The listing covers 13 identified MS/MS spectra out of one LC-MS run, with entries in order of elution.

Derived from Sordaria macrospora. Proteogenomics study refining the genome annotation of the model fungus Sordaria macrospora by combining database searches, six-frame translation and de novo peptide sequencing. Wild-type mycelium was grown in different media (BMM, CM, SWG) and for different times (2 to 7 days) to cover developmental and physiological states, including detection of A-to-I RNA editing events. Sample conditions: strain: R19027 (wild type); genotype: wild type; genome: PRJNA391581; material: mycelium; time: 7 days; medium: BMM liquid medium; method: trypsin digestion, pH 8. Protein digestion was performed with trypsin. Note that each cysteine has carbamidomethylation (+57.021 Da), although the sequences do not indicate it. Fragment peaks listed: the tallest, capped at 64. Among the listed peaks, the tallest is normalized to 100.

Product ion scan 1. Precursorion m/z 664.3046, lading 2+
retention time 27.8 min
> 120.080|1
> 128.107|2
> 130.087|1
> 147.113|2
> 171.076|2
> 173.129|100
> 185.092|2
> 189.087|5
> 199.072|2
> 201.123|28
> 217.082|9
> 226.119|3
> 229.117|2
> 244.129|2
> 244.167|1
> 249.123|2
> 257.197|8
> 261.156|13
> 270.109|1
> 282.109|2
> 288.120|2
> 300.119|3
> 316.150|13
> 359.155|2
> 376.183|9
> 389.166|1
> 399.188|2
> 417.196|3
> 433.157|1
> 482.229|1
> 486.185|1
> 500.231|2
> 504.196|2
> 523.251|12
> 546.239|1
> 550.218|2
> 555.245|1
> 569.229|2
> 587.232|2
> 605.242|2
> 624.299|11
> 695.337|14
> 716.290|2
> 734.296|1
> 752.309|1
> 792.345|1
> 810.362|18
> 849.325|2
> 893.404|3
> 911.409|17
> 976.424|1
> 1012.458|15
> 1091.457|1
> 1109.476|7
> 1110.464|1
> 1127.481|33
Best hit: SLDTTDATFDNK
Chance of being right: 99%
Modified residues: none
Elemental formula: C55H86N14O24
Theoretical neutral mass: 1326.5939 Da
Precursor mass error: +0.5 ppm
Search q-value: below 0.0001
Protein: Uncharacterized protein (SMACR_02523, A0A8S8ZLI7)
Residues: 218-229
Measured neutral mass: 1326.595 Da
Peak assignments: 147.113 (y1) | 261.156 (y2) | 376.183 (y3) | 523.251 (y4) | 624.299 (y5) | 695.337 (y6) | 810.362 (y7) | 911.409 (y8) | 1012.458 (y9) | 1127.481 (y10) | 201.123 (b2) | 316.150 (b3) | 417.196 (b4) | 130.087 (y1-NH3) | 244.129 (y2-NH3) | 359.155 (y3-NH3) | 792.345 (y7-H2O) | 893.404 (y8-H2O) | 1109.476 (y10-H2O) | 1110.464 (y10-NH3) | 555.245 (y10-H2O++) | 399.188 (b4-H2O) | 500.231 (b5-H2O) | 173.129 (a2) | 189.087 (int DT-CO) | 199.072 (int DT-H2O) | 217.082 (int DT) | 229.117 (int LD) | 249.123 (int TF) | 270.109 (int TDA-H2O) | 288.120 (int TDA) | 389.166 (int TTDA) | 433.157 (int DTTD) | 120.080 (F immonium)

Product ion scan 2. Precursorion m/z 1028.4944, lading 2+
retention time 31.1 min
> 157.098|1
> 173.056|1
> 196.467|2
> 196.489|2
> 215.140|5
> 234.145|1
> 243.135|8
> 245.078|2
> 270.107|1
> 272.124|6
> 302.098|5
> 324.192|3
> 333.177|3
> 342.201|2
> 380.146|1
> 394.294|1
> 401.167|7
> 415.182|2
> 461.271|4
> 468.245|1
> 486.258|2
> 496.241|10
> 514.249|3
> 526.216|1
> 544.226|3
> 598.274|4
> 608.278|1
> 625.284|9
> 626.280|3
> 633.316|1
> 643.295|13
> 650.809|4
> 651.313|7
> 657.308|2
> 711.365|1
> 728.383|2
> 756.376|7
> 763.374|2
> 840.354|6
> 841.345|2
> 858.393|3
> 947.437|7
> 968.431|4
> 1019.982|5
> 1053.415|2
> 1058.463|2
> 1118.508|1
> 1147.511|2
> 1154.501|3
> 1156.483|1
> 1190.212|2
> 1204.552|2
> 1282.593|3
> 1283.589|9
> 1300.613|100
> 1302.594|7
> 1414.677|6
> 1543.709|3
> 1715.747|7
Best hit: ELVGDEIPGAQGQEGDKGEK
Chance of being right: 90%
Modified residues: none
Elemental formula: C85H138N24O35
Theoretical neutral mass: 2054.9756 Da
Precursor mass error: -0.7 ppm
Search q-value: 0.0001
Protein: CN hydrolase domain-containing protein (SMACR_04139, A0A8S8ZP07)
Residues: 101-120
Measured neutral mass: 2054.974 Da
Peak assignments: 333.177 (y3) | 461.271 (y4) | 633.316 (y6) | 947.437 (y9) | 1300.613 (y13) | 650.809 (y13++) | 243.135 (b2) | 342.201 (b3) | 514.249 (b5) | 643.295 (b6) | 756.376 (b7) | 1058.463 (y10-NH3) | 1282.593 (y13-H2O) | 1283.589 (y13-NH3) | 324.192 (b3-H2O) | 496.241 (b5-H2O) | 625.284 (b6-H2O) | 215.140 (a2) | 486.258 (a5) | 728.383 (a7) | 1019.982 (precursor-NH3++) | 157.098 (int VG) | 173.056 (int GD) | 245.078 (int DE) | 272.124 (int VGD) | 302.098 (int GDE) | 401.167 (int VGDE) | 415.182 (int GDEI)

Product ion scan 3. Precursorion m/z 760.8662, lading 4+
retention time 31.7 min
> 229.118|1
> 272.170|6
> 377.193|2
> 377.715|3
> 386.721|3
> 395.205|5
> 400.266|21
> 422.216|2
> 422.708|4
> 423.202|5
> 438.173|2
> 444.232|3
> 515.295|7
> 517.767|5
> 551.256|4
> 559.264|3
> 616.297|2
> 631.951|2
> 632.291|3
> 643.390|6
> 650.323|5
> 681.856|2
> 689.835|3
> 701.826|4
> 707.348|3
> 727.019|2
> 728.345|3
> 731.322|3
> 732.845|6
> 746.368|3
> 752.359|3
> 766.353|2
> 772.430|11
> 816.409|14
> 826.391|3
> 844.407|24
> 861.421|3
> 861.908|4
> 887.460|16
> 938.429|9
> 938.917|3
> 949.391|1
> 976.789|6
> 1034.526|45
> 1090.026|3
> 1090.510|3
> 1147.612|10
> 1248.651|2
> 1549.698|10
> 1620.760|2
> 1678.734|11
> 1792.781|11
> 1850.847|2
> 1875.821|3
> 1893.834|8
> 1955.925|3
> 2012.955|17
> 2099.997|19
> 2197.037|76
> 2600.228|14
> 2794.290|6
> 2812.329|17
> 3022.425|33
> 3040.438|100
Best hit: IDGHQVGHPSGSFTEENTIFDEKDKPR
Chance of being right: 99%
Modified residues: none
Elemental formula: C131H198N38O46
Theoretical neutral mass: 3039.4322 Da
Precursor mass error: +1.1 ppm
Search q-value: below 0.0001
Protein: RCC1-like domain-containing protein (SMACR_00722, A0A8S9A1E7)
Residues: 507-533
Measured neutral mass: 3039.436 Da
Peak assignments: 272.170 (y2) | 400.266 (y3) | 515.295 (y4) | 643.390 (y5) | 772.430 (y6) | 386.721 (y6++) | 887.460 (y7) | 444.232 (y7++) | 1034.526 (y8) | 517.767 (y8++) | 1147.612 (y9) | 1248.651 (y10) | 681.856 (y11++) | 746.368 (y12++) | 861.421 (y14++) | 1955.925 (y16) | 2012.955 (y17) | 2099.997 (y18) | 2197.037 (y19) | 2812.329 (y25) | 229.118 (b2) | 423.202 (b4) | 551.256 (b5) | 650.323 (b6) | 707.348 (b7) | 844.407 (b8) | 422.708 (b8++) | 1549.698 (b15) | 1678.734 (b16) | 1792.781 (b17) | 1893.834 (b18) | 631.951 (b18+++) | 377.715 (y6-H2O++) | 1090.026 (y19-H2O++) | 1090.510 (y19-NH3++) | 2600.228 (y23-H2O) | 2794.290 (y25-H2O) | 826.391 (b8-H2O) | 701.826 (b14-H2O++) | 766.353 (b15-H2O++) | 1875.821 (b18-H2O) | 938.429 (b18-H2O++) | 938.917 (b18-NH3++) | 395.205 (a4) | 816.409 (a8) | 3040.438 (precursor) | 422.216 (int GHQV) | 438.173 (int DGHQ) | 632.291 (b18+++ M+1)

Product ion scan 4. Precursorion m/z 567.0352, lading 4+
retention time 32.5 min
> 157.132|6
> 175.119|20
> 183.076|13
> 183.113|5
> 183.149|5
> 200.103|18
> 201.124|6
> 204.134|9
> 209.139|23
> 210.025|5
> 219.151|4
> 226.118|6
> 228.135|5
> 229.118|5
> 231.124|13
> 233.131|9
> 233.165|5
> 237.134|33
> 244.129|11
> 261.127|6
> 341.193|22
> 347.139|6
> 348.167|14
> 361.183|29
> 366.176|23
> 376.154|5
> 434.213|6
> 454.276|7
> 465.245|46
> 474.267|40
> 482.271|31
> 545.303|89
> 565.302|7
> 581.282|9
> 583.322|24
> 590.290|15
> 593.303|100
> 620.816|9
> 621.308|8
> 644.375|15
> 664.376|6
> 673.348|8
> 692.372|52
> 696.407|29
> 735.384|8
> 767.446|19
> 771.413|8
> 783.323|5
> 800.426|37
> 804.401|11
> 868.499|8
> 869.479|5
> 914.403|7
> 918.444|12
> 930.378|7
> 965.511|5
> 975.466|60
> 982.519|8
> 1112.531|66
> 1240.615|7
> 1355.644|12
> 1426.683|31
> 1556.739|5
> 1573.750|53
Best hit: HVEVQVFADKHGNCVALGER
Chance of being right: 99%
Modified residues: only the fixed ones
Elemental formula: C97H153N31O30S
Theoretical neutral mass: 2264.1120 Da
Precursor mass error: -0.1 ppm
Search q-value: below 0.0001
Protein: Uncharacterized protein (SMACR_01282, A0A8S8ZXI4)
Residues: 258-277
Measured neutral mass: 2264.112 Da
Peak assignments: 175.119 (y1) | 361.183 (y3) | 474.267 (y4) | 545.303 (y5) | 644.375 (y6) | 804.401 (y7) | 918.444 (y8) | 975.466 (y9) | 1112.531 (y10) | 1240.615 (y11) | 620.816 (y11++) | 1355.644 (y12) | 1426.683 (y13) | 1573.750 (y14) | 237.134 (b2) | 366.176 (b3) | 465.245 (b4) | 593.303 (b5) | 692.372 (b6) | 1556.739 (y14-NH3) | 348.167 (b3-H2O) | 209.139 (a2) | 664.376 (a6) | 201.124 (int VE-CO) | 228.135 (int VQ) | 229.118 (int VE) | 244.129 (int DK)
Likely interfering peptide: AQM(+15.99)LDAANTAIEIHGK/3 at m/z 566.95, with 200.103 (b2) | 204.134 (y2) | 341.193 (y3) | 347.139 (b3) | 454.276 (y4) | 583.322 (y5) | 696.407 (y6)

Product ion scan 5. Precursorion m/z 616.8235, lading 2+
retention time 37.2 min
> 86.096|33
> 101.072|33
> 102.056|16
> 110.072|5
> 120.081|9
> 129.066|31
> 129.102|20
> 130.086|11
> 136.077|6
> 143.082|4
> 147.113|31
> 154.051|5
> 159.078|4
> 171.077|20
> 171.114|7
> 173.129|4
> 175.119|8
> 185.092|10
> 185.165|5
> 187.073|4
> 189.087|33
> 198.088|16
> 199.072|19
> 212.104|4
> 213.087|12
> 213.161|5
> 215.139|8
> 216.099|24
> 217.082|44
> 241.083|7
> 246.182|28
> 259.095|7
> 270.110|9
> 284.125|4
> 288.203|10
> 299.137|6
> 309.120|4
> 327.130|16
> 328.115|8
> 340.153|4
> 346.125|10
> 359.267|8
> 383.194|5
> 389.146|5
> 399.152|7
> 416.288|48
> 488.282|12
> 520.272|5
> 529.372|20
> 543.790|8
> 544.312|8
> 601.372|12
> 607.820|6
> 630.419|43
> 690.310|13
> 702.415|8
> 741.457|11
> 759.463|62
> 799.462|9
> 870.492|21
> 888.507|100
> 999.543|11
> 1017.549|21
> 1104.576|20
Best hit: GASEEETLGLVK
Chance of being right: 99%
Modified residues: none
Elemental formula: C52H89N13O21
Theoretical neutral mass: 1231.6296 Da
Precursor mass error: +2.3 ppm
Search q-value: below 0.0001
Protein: DUF803 domain membrane protein (SMACR_01150, A0A8S8ZQN2)
Residues: 636-647
Measured neutral mass: 1231.632 Da
Peak assignments: 147.113 (y1) | 246.182 (y2) | 359.267 (y3) | 416.288 (y4) | 529.372 (y5) | 630.419 (y6) | 759.463 (y7) | 888.507 (y8) | 1017.549 (y9) | 1104.576 (y10) | 129.066 (b2) | 216.099 (b3) | 129.102 (y1-H2O) | 130.086 (y1-NH3) | 741.457 (y7-H2O) | 870.492 (y8-H2O) | 999.543 (y9-H2O) | 543.790 (y10-H2O++) | 198.088 (b3-H2O) | 327.130 (b4-H2O) | 101.072 (a2) | 607.820 (precursor-H2O++) | 159.078 (int AS) | 171.114 (int LG) | 185.165 (int LV-CO) | 189.087 (int SE-CO) | 199.072 (int SE-H2O) | 213.161 (int LV) | 215.139 (int TL) | 217.082 (int SE) | 241.083 (int EE-H2O) | 259.095 (int EE) | 328.115 (int SEE-H2O) | 346.125 (int SEE) | 86.096 (L/I immonium) | 102.056 (E immonium)

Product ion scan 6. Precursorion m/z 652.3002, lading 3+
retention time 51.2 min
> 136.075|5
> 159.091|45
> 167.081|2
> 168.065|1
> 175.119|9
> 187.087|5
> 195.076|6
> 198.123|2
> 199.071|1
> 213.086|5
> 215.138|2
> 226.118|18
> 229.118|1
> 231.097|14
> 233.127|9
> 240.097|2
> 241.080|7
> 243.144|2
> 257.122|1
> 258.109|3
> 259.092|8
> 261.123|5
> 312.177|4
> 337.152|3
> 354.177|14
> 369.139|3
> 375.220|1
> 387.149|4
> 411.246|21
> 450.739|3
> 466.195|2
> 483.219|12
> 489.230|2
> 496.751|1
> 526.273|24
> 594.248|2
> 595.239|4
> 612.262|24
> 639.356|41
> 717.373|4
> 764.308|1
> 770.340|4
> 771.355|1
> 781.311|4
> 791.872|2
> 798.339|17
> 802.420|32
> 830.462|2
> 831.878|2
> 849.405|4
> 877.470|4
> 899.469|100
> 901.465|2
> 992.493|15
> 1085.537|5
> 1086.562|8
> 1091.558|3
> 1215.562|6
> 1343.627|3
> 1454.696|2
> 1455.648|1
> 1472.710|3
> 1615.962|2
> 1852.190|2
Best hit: EEPQQEEWPYLDVHR
Chance of being right: 99%
Modified residues: none
Elemental formula: C87H123N23O29
Theoretical neutral mass: 1953.8857 Da
Precursor mass error: -3.5 ppm
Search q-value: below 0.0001
Protein: Prenyltransferase alpha-alpha toroid domain-containing protein (SMACR_03667, A0A8S8ZW87)
Residues: 19-33
Measured neutral mass: 1953.879 Da
Peak assignments: 175.119 (y1) | 312.177 (y2) | 411.246 (y3) | 526.273 (y4) | 639.356 (y5) | 802.420 (y6) | 899.469 (y7) | 1343.627 (y10) | 259.092 (b2) | 612.262 (b5) | 791.872 (y12-NH3++) | 241.080 (b2-H2O) | 466.195 (b4-H2O) | 594.248 (b5-H2O) | 595.239 (b5-NH3) | 231.097 (a2) | 198.123 (int PQ-CO) | 226.118 (int PQ) | 229.118 (int LD) | 233.127 (int PY-CO) | 240.097 (int QE-H2O) | 257.122 (int QQ) | 258.109 (int QE) | 261.123 (int PY) | 354.177 (int PQQ) | 369.139 (int QEE-H2O) | 387.149 (int QEE) | 483.219 (int EPQQ) | 489.230 (int PYLD) | 798.339 (int PQQEEW) | 136.075 (Y immonium) | 159.091 (W immonium)

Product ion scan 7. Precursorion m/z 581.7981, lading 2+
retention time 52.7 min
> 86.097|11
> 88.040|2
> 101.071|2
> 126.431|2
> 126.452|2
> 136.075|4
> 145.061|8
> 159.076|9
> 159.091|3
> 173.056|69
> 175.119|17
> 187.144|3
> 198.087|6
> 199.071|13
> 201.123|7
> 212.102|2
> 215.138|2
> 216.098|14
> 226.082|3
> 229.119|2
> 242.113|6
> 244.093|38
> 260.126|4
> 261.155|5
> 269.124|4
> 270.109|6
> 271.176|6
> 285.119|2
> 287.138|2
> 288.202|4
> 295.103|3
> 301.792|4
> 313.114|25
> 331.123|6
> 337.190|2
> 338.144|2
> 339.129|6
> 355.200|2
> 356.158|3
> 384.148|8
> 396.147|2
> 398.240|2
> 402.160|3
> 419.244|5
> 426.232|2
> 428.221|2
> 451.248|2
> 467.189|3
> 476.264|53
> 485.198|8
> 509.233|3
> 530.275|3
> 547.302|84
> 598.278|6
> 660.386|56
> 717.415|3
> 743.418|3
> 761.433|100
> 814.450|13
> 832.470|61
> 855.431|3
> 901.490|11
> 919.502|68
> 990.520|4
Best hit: DGASATLAGMIR
Chance of being right: 99%
Modified residues: none
Elemental formula: C47H83N15O17S
Theoretical neutral mass: 1161.5812 Da
Precursor mass error: +0.4 ppm
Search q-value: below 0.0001
Protein: Uncharacterized protein (SMACR_03336, A0A8S8ZG01)
Residues: 1809-1820
Measured neutral mass: 1161.582 Da
Peak assignments: 175.119 (y1) | 288.202 (y2) | 419.244 (y3) | 476.264 (y4) | 547.302 (y5) | 660.386 (y6) | 761.433 (y7) | 832.470 (y8) | 919.502 (y9) | 173.056 (b2) | 244.093 (b3) | 331.123 (b4) | 402.160 (b5) | 271.176 (y2-NH3) | 530.275 (y5-NH3) | 743.418 (y7-H2O) | 901.490 (y9-H2O) | 451.248 (y9-H2O++) | 226.082 (b3-H2O) | 313.114 (b4-H2O) | 384.148 (b5-H2O) | 485.198 (b6-H2O) | 598.278 (b7-H2O) | 88.040 (a1) | 145.061 (a2) | 216.098 (a3) | 159.076 (int AS) | 187.144 (int TL-CO) | 215.138 (int TL) | 242.113 (int SAT-H2O) | 260.126 (int SAT) | 86.097 (L/I immonium)

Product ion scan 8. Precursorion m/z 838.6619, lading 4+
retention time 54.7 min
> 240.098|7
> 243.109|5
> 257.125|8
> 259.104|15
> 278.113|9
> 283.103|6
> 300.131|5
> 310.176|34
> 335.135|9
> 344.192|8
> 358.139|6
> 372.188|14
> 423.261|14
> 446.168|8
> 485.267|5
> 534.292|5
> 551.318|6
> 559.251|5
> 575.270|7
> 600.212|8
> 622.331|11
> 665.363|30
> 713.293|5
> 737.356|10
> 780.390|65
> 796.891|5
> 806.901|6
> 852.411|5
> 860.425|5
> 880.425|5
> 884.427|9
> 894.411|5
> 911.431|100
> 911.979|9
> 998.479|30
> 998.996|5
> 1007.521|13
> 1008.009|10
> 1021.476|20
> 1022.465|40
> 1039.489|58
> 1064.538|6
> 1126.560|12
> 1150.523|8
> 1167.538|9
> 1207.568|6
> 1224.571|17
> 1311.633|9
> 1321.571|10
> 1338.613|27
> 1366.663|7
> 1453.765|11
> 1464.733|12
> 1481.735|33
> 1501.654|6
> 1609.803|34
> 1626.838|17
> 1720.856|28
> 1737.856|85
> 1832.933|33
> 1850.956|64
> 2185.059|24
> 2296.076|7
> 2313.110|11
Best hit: SNGIIHDFNKGQGIQQLYNGQQMDNQLYK
Chance of being right: 99%
Modified residues: none
Elemental formula: C145H223N43O47S
Theoretical neutral mass: 3350.6102 Da
Precursor mass error: +2.5 ppm
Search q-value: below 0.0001
Protein: Uncharacterized protein (SMACR_00508, A0A8S9A3A0)
Residues: 233-261
Measured neutral mass: 3350.618 Da
Peak assignments: 310.176 (y2) | 423.261 (y3) | 551.318 (y4) | 665.363 (y5) | 780.390 (y6) | 911.431 (y7) | 1039.489 (y8) | 1167.538 (y9) | 1224.571 (y10) | 1338.613 (y11) | 1501.654 (y12) | 259.104 (b3) | 372.188 (b4) | 485.267 (b5) | 622.331 (b6) | 737.356 (b7) | 884.427 (b8) | 998.479 (b9) | 1126.560 (b10) | 1311.633 (b12) | 1481.735 (b14) | 1609.803 (b15) | 1737.856 (b16) | 1850.956 (b17) | 1007.521 (b18++) | 1064.538 (b19++) | 2185.059 (b20) | 2313.110 (b21) | 534.292 (y4-NH3) | 894.411 (y7-NH3) | 1021.476 (y8-H2O) | 1022.465 (y8-NH3) | 1150.523 (y9-NH3) | 575.270 (y9-H2O++) | 1321.571 (y11-NH3) | 1464.733 (b14-NH3) | 796.891 (b15-NH3++) | 1720.856 (b16-NH3) | 860.425 (b16-H2O++) | 1832.933 (b17-H2O) | 998.996 (b18-NH3++) | 2296.076 (b21-NH3) | 344.192 (a4) | 1453.765 (a14) | 243.109 (int NQ) | 257.125 (int QQ) | 278.113 (int YN) | 300.131 (int NGQ) | 335.135 (int YNG) | 358.139 (int DNQ)

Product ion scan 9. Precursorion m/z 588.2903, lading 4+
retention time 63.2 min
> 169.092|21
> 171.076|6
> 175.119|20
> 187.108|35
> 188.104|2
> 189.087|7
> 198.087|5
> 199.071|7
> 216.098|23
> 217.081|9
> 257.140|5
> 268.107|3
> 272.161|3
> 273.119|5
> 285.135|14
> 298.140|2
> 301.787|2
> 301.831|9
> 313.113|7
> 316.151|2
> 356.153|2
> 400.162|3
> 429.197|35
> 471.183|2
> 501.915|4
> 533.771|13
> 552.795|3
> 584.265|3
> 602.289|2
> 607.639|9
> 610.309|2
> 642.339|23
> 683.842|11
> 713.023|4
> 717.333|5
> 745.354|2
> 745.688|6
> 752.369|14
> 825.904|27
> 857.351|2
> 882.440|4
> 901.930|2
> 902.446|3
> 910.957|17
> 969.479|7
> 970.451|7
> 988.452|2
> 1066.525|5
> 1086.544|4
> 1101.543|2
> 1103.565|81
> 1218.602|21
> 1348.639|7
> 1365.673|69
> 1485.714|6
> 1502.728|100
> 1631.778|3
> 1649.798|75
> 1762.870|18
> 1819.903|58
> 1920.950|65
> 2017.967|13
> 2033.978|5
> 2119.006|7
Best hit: VDTNTGLFHFDGTFRPCPLR
Chance of being right: 99%
Modified residues: only the fixed ones
Elemental formula: C105H156N30O30S
Theoretical neutral mass: 2349.1324 Da
Precursor mass error: -0.1 ppm
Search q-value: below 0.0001
Protein: RNA helicase (SMACR_04342, A0A8S9A3V3)
Residues: 717-736
Measured neutral mass: 2349.132 Da
Peak assignments: 175.119 (y1) | 642.339 (y5) | 1218.602 (y10) | 1365.673 (y11) | 1502.728 (y12) | 1649.798 (y13) | 1762.870 (y14) | 1819.903 (y15) | 1920.950 (y16) | 316.151 (b3) | 1086.544 (y9-NH3) | 1348.639 (y11-NH3) | 1485.714 (y12-NH3) | 1631.778 (y13-H2O) | 2017.967 (y17-NH3) | 2119.006 (y18-NH3) | 298.140 (b3-H2O) | 187.108 (a2) | 188.104 (int TN-CO) | 189.087 (int DT-CO) | 198.087 (int TN-H2O) | 199.071 (int DT-H2O) | 216.098 (int TN) | 217.081 (int DT) | 257.140 (int FH-CO) | 272.161 (int TGL) | 273.119 (int NTG) | 285.135 (int FH) | 400.162 (int HFD)

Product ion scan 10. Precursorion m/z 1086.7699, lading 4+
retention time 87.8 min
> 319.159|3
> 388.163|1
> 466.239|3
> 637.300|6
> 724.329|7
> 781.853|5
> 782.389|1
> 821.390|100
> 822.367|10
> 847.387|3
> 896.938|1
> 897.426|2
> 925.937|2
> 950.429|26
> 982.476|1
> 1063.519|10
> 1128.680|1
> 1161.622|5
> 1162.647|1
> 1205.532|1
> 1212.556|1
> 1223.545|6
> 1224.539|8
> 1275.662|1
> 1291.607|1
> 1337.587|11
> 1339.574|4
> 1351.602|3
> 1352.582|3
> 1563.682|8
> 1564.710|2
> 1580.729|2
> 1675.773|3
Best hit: EAAYHHGEQSLQQTIVGLAQNFVGSNNINCLEPSGNFGSR
Chance of being right: 90%
Modified residues: only the fixed ones
Elemental formula: C185H283N57O63S
Theoretical neutral mass: 4343.0414 Da
Precursor mass error: +2.1 ppm
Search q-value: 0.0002
Protein: DNA topoisomerase 2 (SMACR_01010, A0A8S8ZW60)
Residues: 853-892
Measured neutral mass: 4343.050 Da
Peak assignments: 466.239 (y4) | 637.300 (y6) | 319.159 (y6++) | 724.329 (y7) | 821.390 (y8) | 950.429 (y9) | 1063.519 (y10) | 1337.587 (y12) | 1564.710 (y14) | 1223.545 (b11) | 1351.602 (b12) | 1580.729 (b14) | 847.387 (b15++) | 896.938 (b16++) | 1205.532 (b11-H2O) | 1563.682 (b14-NH3) | 781.853 (b14-H2O++) | 1675.773 (b15-H2O) | 388.163 (int INC) | 1224.539 (b11 M+1)

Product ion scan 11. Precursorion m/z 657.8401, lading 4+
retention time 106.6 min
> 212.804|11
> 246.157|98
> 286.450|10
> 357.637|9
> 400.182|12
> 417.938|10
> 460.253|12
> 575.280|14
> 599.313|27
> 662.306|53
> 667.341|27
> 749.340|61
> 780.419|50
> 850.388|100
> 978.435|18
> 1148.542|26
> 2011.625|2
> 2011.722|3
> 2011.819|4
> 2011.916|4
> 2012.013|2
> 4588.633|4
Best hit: AGDGVLATLLPTLEEGLQTSSDVDAR
Chance of being right: 90%
Modified residues: none
Elemental formula: C111H186N30O43
Theoretical neutral mass: 2627.3290 Da
Precursor mass error: +0.9 ppm
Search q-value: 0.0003
Protein: eIF-2-alpha kinase activator GCN1 (SMACR_07644, A0A8S8ZWV6)
Residues: 1945-1970
Measured neutral mass: 2627.331 Da
Peak assignments: 246.157 (y2) | 460.253 (y4) | 575.280 (y5) | 662.306 (y6) | 749.340 (y7) | 850.388 (y8) | 978.435 (y9) | 1148.542 (y11) | 400.182 (b5) | 667.341 (b8-H2O) | 780.419 (b9-H2O)

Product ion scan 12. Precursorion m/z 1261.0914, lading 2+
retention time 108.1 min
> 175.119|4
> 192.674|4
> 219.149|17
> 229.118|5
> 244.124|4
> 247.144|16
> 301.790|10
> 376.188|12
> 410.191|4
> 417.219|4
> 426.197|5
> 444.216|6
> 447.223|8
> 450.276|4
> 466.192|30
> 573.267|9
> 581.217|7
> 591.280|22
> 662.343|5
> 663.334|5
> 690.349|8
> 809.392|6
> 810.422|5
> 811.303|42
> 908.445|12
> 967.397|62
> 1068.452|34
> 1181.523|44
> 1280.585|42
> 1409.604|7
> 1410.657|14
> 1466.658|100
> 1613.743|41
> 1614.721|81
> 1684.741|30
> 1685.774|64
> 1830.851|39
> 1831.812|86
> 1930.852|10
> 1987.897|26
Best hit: FVEASGVFAFGEVLTGVTEDMCR
Chance of being right: 99%
Modified residues: only the fixed ones
Elemental formula: C111H169N27O36S2
Theoretical neutral mass: 2520.1665 Da
Precursor mass error: +0.7 ppm
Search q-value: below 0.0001
Protein: alpha-amylase (SMACR_03618, A0A8S9A1M9)
Residues: 241-263
Measured neutral mass: 2520.168 Da
Peak assignments: 175.119 (y1) | 466.192 (y3) | 581.217 (y4) | 811.303 (y6) | 967.397 (y8) | 1068.452 (y9) | 1181.523 (y10) | 1280.585 (y11) | 1466.658 (y13) | 1613.743 (y14) | 1684.741 (y15) | 1831.812 (y16) | 1987.897 (y18) | 247.144 (b2) | 376.188 (b3) | 447.223 (b4) | 591.280 (b6) | 690.349 (b7) | 908.445 (b9) | 573.267 (b6-H2O) | 219.149 (a2) | 229.118 (int VE)

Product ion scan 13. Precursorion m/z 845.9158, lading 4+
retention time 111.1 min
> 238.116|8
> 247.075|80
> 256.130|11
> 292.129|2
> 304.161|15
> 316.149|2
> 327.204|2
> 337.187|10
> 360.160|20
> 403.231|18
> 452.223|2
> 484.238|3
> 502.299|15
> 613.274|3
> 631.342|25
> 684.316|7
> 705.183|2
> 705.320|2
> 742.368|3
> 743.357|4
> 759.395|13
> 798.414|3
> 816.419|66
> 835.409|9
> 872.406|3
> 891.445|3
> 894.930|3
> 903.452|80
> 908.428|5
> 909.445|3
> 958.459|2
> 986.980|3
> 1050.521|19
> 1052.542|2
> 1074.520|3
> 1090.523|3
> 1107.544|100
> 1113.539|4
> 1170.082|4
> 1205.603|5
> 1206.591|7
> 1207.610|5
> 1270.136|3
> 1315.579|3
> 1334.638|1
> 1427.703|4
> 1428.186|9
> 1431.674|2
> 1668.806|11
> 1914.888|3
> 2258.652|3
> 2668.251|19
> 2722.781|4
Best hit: DMLPASVEEALTALRGDEEFVGFSGQEVVER
Chance of being right: 90%
Modified residues: none
Elemental formula: C146H230N38O52S
Theoretical neutral mass: 3379.6242 Da
Precursor mass error: +2.9 ppm
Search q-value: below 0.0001
Protein: Glutamine synthetase (SMACR_07837, A0A8S8ZSJ5)
Residues: 842-872
Measured neutral mass: 3379.634 Da
Peak assignments: 304.161 (y2) | 403.231 (y3) | 502.299 (y4) | 631.342 (y5) | 759.395 (y6) | 816.419 (y7) | 903.452 (y8) | 1050.521 (y9) | 1107.544 (y10) | 742.368 (y20+++) | 247.075 (b2) | 360.160 (b3) | 798.414 (y7-H2O) | 1090.523 (y10-NH3) | 1431.674 (b27-NH3++) | 238.116 (int PAS-H2O) | 256.130 (int PAS) | 292.129 (int GFS) | 316.149 (int SVE) | 484.238 (int PASVE)